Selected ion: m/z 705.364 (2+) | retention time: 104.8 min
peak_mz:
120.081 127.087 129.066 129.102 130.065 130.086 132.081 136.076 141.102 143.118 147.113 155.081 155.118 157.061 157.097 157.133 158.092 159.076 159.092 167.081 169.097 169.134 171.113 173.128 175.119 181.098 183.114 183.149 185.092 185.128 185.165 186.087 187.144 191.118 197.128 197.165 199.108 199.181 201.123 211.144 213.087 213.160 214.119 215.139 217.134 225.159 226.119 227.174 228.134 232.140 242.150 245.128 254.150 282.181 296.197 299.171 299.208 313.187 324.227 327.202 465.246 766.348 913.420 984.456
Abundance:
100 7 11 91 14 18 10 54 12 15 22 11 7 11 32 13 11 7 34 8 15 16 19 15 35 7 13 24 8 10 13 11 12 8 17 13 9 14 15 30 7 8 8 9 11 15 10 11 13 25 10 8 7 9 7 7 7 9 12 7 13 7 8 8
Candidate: GVVGLAFWDNGFK
Confidence: 0.99
Modified residues: none; From protein: C4-dicarboxylate-binding periplasmic protein (dctP, A0A084Y6G2); Protein positions: 139-151; Neutral mass: 1408.713 Da
What each peak is: {"147.113": "y_1", "465.246": "y_4", "766.348": "y_6", "913.420": "y_7", "984.456": "y_8", "157.097": "b_2", "313.187": "b_4", "130.086": "y_1-NH3", "129.102": "a_2", "242.150": "internal GLA", "120.081": "imm F", "159.092": "imm W"}

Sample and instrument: Experimental condition: organism: wastewater treatment plant microbial community; extract: total protein, tryptic peptides. The peptides come from proteins digested with trypsin. Note that the data were acquired on Q Exactive Plus with HCD fragmentation.